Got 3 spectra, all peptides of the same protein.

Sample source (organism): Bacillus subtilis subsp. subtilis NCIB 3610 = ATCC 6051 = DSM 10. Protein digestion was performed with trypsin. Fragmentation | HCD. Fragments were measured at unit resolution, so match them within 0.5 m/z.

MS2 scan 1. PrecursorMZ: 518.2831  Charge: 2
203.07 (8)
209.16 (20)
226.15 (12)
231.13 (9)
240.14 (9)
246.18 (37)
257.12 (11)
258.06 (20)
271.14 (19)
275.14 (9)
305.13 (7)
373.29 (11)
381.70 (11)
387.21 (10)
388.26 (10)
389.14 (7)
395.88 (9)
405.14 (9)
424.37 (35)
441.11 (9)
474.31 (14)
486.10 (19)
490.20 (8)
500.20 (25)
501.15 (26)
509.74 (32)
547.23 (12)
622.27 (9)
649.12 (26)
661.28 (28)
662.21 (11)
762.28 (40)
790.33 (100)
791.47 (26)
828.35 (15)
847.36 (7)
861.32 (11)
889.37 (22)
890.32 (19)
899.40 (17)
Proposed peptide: GRGYINEVK [good]
Ions assigned:
246.18  y2
271.14  b3
547.23  b5
661.28  b6
790.33  b7
889.37  b8
662.21  b6 isotope
791.47  b7 isotope

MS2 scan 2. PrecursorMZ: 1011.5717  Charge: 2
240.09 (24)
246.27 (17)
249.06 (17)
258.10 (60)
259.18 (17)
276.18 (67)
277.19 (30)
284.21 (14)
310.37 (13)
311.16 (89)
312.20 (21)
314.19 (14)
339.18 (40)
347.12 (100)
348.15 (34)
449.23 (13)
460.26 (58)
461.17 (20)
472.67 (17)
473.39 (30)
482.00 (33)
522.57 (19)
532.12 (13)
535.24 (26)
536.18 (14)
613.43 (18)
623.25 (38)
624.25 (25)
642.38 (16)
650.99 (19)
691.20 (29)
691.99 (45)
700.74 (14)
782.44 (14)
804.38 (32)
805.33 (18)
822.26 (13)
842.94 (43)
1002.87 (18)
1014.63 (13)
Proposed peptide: (-17.03)-QGGIPVIRPLQGTVYLAEK [firm]
Ions assigned:
276.18  y2
347.12  y3
460.26  y4
623.25  y5
842.94  y15++
339.18  b4
535.24  b6
804.38  b8
1014.63  b10
650.99  b13++
258.10  y2-H2O
311.16  a4
1002.87  precursor-H2O++
461.17  y4 isotope
805.33  b8 isotope

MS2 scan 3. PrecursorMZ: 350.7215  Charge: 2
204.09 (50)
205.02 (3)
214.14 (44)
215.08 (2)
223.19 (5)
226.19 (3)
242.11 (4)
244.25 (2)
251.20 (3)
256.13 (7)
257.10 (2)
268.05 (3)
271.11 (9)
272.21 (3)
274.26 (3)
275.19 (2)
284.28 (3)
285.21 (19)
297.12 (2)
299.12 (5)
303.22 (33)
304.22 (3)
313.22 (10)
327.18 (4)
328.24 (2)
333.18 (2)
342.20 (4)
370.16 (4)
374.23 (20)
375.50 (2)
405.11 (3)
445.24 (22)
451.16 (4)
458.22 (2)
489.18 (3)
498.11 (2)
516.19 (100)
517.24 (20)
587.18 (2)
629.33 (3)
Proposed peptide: AIAAAVGK [firm]
Ions assigned:
204.09  y2
303.22  y3
374.23  y4
445.24  y5
516.19  y6
629.33  y7
256.13  b3
327.18  b4
285.21  y3-H2O
517.24  y6 isotope

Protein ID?
Uncharacterized protein YjjA (yjjA, O34394).

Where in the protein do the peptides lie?
QGGIPVIRPLQGTVYLAEK (28-46), GRGYINEVK (211-219), AIAAAVGK (226-233).

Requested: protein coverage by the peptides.
Coverage 13% (36/270 residues).